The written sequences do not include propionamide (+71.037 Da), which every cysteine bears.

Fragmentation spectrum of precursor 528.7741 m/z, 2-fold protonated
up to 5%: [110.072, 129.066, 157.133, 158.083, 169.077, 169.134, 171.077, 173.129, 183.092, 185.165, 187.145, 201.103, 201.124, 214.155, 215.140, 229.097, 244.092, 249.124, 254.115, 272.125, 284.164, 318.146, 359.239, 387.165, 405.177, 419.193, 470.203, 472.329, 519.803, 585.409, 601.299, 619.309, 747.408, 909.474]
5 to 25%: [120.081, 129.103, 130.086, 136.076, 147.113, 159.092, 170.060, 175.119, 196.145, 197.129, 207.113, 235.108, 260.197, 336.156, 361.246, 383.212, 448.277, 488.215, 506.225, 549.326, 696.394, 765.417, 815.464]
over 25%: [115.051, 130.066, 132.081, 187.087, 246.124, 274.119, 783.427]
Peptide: SWSFTSTLK
Confidence: high, 95%
Lower-ranked matches: n/a
Calculated mass: 1055.5288 Da
Explained intensity: 54%
Neutral mass: 1055.534 Da
Identified fragments: 120.081: F immonium, 129.103: y1-H2O, 130.086: y1-NH3, 147.113: y1, 159.092: W immonium, 187.145: TL-CO internal, 197.129: TL-H2O internal, 207.113: SF-CO internal, 215.140: TL internal, 235.108: SF internal, 246.124: a2, 249.124: FT internal, 260.197: y2, 274.119: b2, 318.146: SFT-H2O internal, 336.156: SFT internal, 361.246: y3, 383.212: y7-H2O^2, 448.277: y4, 549.326: y5, 696.394: y6, 765.417: y7-H2O, 783.427: y7

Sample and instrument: Enzymatic digestion was performed using trypsin. MS used: Q Exactive.